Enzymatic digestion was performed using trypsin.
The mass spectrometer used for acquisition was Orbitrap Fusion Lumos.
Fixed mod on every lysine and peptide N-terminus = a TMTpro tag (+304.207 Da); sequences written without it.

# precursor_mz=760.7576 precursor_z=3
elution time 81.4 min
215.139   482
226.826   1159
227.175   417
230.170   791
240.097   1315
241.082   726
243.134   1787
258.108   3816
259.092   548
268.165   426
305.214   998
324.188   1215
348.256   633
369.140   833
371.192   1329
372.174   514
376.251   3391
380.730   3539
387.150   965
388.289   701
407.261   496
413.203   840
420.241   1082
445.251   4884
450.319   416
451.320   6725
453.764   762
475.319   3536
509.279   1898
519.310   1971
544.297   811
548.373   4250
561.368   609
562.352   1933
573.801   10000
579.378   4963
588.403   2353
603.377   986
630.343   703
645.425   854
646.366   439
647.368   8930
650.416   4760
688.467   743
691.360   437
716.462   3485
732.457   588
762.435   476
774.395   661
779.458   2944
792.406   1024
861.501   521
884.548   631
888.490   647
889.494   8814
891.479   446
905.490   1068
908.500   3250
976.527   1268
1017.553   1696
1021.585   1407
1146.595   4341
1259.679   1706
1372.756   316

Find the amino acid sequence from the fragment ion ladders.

The 3+ precursor ion, m/z 760.7576, has neutral mass 2279.251 Da.

In the y series, reading runs from the C-terminus and begins at water plus a proton (19.018):
y1 451.320: +432.302 = K(+304.21)
y2 579.378: +128.058 = Q
y3 650.416: +71.038 = A
y4 779.458: +129.042 = E
y5 908.500: +129.042 = E
y6 1021.585: +113.085 = L/I
How far from the last y ion to MH+? 1258.67 = an unassigned stretch

b series read N-terminus first; origin at a proton (1.007):
b1 420.241: +419.234 = D with the terminal +304.21
b2 519.310: +99.069 = V
b3 647.368: +128.058 = Q
b5 889.494: +242.126 = a gap, perhaps E + L/I
b6 1017.553: +128.059 = Q
b7 1146.595: +129.042 = E
b8 1259.679: +113.084 = L/I
b9 1372.756: +113.077 = L/I

Result: DVQ{242.126}QELLEEAQK, incomplete where a mass is shown. L stands for leucine or isoleucine, which have the same mass.

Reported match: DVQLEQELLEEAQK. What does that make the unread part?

242.126 = LE (calculated 242.127)
The whole peptide comes to 2279.251 Da, against 2279.251 measured.

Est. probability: 99%
Peak assignments:
int LE-CO: 215.139
int LL: 227.175
int EQ-H2O: 240.097
int EE-H2O: 241.082
int LE: 243.134
int EQ: 258.108
int EE: 259.092
cleaved tag: 305.214
int EQE-H2O: 369.140
int QLE: 371.192
int LEE: 372.174
int EQE: 387.150
b1: 420.241
y1: 451.320
b2: 519.310
y2-H2O: 561.368
y2-NH3: 562.352
y2: 579.378
b3-NH3: 630.343
b3: 647.368
y3: 650.416
y4-NH3: 762.435
y4: 779.458
a5: 861.501
b5: 889.494
y5-NH3: 891.479
y5: 908.500
b6: 1017.553
y6: 1021.585
b7: 1146.595
b8: 1259.679
b9: 1372.756